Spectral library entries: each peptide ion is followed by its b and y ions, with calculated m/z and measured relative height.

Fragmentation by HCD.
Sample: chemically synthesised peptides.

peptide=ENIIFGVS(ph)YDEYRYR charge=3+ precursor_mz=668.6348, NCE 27
  (767.822, 1.000) = y11 2+
  (694.288, 0.530) = y10 2+
  (824.364, 0.500) = y12 2+
  (244.093, 0.150) = b2
  (880.906, 0.150) = y13 2+
  (357.177, 0.120) = b3
  (616.243, 0.100) = y8 2+
  (665.777, 0.050) = y9 2+
  (470.261, 0.030) = b4
  (329.177, 0.020) = y4 2+
  (1231.478, 0.020) = y8
  (175.119, 0.010) = y1
  (786.389, 0.010) = y5
  (937.927, 0.010) = y14 2+

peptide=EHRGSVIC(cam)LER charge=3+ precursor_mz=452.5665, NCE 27
  (577.276, 1.000) = y4
  (666.332, 0.310) = b6
  (690.360, 0.290) = y5
  (417.246, 0.280) = y3
  (333.670, 0.130) = b6 2+
  (289.142, 0.110) = y4 2+
  (304.162, 0.100) = y2
  (345.684, 0.090) = y5 2+
  (390.212, 0.090) = b7 2+
  (175.119, 0.080) = y1
  (545.295, 0.070) = y9 2+
  (779.416, 0.070) = b7
  (567.263, 0.060) = b5
  (470.227, 0.040) = b8 2+
  (613.825, 0.040) = y10 2+
  (284.135, 0.030) = b5 2+
  (789.429, 0.020) = y6
  (209.126, 0.010) = y3 2+

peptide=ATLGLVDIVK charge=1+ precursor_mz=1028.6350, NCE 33
  (670.377, 1.000) = b7
  (343.198, 0.990) = b4
  (456.282, 0.830) = b5
  (474.292, 0.820) = y4
  (573.361, 0.460) = y5
  (246.181, 0.340) = y2
  (555.350, 0.340) = b6
  (359.265, 0.320) = y3
  (743.466, 0.310) = y7
  (147.113, 0.250) = y1
  (783.461, 0.220) = b8
  (856.550, 0.150) = y8
  (173.092, 0.090) = b2
  (286.176, 0.080) = b3
  (686.445, 0.070) = y6
  (882.529, 0.050) = b9
  (957.598, 0.050) = y9

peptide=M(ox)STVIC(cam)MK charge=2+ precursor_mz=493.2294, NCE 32
  (551.268, 1.000) = y4
  (438.184, 0.800) = y3
  (650.336, 0.530) = y5
  (751.384, 0.430) = y6
  (235.075, 0.310) = b2
  (278.153, 0.260) = y2
  (838.416, 0.260) = y7
  (147.113, 0.160) = y1
  (325.672, 0.070) = y5 2+
  (336.122, 0.040) = b3
  (276.138, 0.020) = y4 2+
  (435.191, 0.020) = b4

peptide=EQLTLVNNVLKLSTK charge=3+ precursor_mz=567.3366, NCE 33
  (558.343, 1.000) = y10 2+
  (665.409, 0.880) = y12 2+
  (614.885, 0.720) = y11 2+
  (689.456, 0.540) = y6
  (508.809, 0.510) = y9 2+
  (1016.610, 0.430) = y9
  (721.951, 0.410) = y13 2+
  (258.108, 0.400) = b2
  (335.193, 0.240) = y3
  (576.372, 0.240) = y5
  (448.277, 0.230) = y4
  (1115.678, 0.190) = y10
  (902.567, 0.180) = y8
  (788.524, 0.170) = y7
  (147.113, 0.150) = y1
  (248.160, 0.120) = y2
  (451.787, 0.070) = y8 2+
  (1228.762, 0.050) = y11
  (371.193, 0.040) = b3
  (345.231, 0.020) = y6 2+
  (394.766, 0.020) = y7 2+
  (472.240, 0.010) = b4
  (585.324, 0.010) = b5
  (683.409, 0.010) = b12 2+

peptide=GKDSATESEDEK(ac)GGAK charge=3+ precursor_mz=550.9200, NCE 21
  (746.368, 1.000) = y7
  (481.725, 0.500) = y9 2+
  (689.310, 0.460) = b7
  (373.688, 0.380) = y7 2+
  (502.298, 0.380) = y5
  (332.193, 0.360) = y4
  (453.196, 0.350) = b9 2+
  (962.443, 0.350) = y9
  (875.411, 0.330) = y8
  (510.709, 0.280) = b10 2+
  (905.385, 0.220) = b9
  (459.220, 0.200) = b5
  (631.341, 0.200) = y6
  (388.675, 0.120) = b8 2+
  (560.267, 0.110) = b6
  (596.770, 0.100) = y11 2+
  (345.159, 0.090) = b7 2+
  (186.124, 0.080) = b2
  (660.284, 0.070) = b12 2+
  (776.342, 0.070) = b8

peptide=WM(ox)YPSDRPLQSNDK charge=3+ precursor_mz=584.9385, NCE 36
  (628.815, 1.000) = y11 2+
  (710.347, 0.430) = y12 2+
  (147.113, 0.230) = y1
  (334.122, 0.220) = b2
  (1256.623, 0.220) = y11
  (262.140, 0.200) = y2
  (463.215, 0.180) = y4
  (801.410, 0.150) = y7
  (580.289, 0.120) = y10 2+
  (957.511, 0.120) = y8
  (1159.570, 0.120) = y10
  (479.259, 0.090) = y8 2+
  (783.865, 0.090) = y13 2+
  (376.183, 0.070) = y3
  (591.273, 0.070) = y5
  (536.773, 0.010) = y9 2+
  (1072.538, 0.010) = y9

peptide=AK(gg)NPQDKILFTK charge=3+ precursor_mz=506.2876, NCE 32
  (545.319, 1.000) = y9 2+
  (602.340, 0.890) = y10 2+
  (147.113, 0.430) = y1
  (248.160, 0.360) = y2
  (395.229, 0.280) = y3
  (508.313, 0.280) = y4
  (864.519, 0.270) = y7
  (621.397, 0.260) = y5
  (428.225, 0.250) = b3
  (1089.630, 0.230) = y9
  (314.182, 0.180) = b2
  (749.492, 0.130) = y6
  (723.409, 0.100) = y11 2+
  (992.578, 0.100) = y8
  (375.250, 0.080) = y6 2+
  (198.118, 0.060) = y3 2+
  (525.278, 0.040) = b4

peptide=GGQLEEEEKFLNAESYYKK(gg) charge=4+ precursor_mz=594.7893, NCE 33
  (802.409, 1.000) = y5
  (243.109, 0.790) = b3
  (115.050, 0.670) = b2
  (552.314, 0.650) = y3
  (389.251, 0.540) = y2
  (715.377, 0.390) = y4
  (261.156, 0.330) = y1
  (1002.489, 0.310) = y7
  (931.452, 0.280) = y6
  (946.457, 0.180) = y14 2+
  (356.193, 0.140) = b4
  (1116.532, 0.130) = y8
  (817.415, 0.120) = y12 2+
  (1010.979, 0.120) = y15 2+
  (1147.527, 0.110) = b10
  (872.363, 0.090) = b8
  (485.235, 0.080) = b5
  (1229.616, 0.080) = y9
  (358.192, 0.070) = y4 2+
  (723.349, 0.070) = b13 2+
  (881.936, 0.050) = y13 2+
  (1000.458, 0.050) = b9
  (401.708, 0.040) = y5 2+
  (614.278, 0.040) = b6
  (615.312, 0.040) = y9 2+
  (752.893, 0.040) = y11 2+

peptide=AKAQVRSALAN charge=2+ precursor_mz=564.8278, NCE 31
  (929.516, 1.000) = y9
  (498.801, 0.540) = b10 2+
  (200.139, 0.350) = b2
  (133.061, 0.340) = y1
  (463.283, 0.300) = b9 2+
  (996.595, 0.280) = b10
  (925.558, 0.260) = b9
  (858.479, 0.250) = y8
  (204.098, 0.190) = y2
  (529.309, 0.170) = y10 2+
  (730.421, 0.140) = y7
  (812.474, 0.140) = b8
  (406.741, 0.110) = b8 2+
  (271.176, 0.100) = b3
  (631.352, 0.100) = y6
  (654.405, 0.040) = b6
  (399.235, 0.030) = b4

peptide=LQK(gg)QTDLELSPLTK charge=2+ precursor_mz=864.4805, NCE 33
  (458.297, 1.000) = y4
  (1116.615, 0.530) = y10
  (484.288, 0.440) = b3
  (248.160, 0.400) = y2
  (545.329, 0.390) = y5
  (1244.673, 0.250) = y11
  (1015.567, 0.200) = y9
  (900.540, 0.190) = y8
  (658.413, 0.180) = y6
  (787.456, 0.180) = y7
  (242.150, 0.160) = b2
  (743.909, 0.160) = y12 2+
  (147.113, 0.150) = y1
  (1486.811, 0.120) = y12
  (828.421, 0.070) = b6
  (1070.548, 0.060) = b8

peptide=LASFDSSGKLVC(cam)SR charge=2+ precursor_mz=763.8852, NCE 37
  (993.515, 1.000) = y9
  (1108.542, 0.730) = y10
  (422.182, 0.680) = y3
  (819.451, 0.630) = y7
  (906.483, 0.620) = y8
  (185.128, 0.590) = b2
  (634.334, 0.590) = y5
  (175.119, 0.540) = y1
  (521.250, 0.480) = y4
  (1342.642, 0.380) = y12
  (497.261, 0.330) = y9 2+
  (272.160, 0.280) = b3
  (262.151, 0.270) = y2
  (1255.610, 0.250) = y11
  (671.825, 0.230) = y12 2+
  (554.774, 0.190) = y10 2+
  (707.343, 0.190) = y13 2+
  (762.429, 0.190) = y6
  (628.309, 0.150) = y11 2+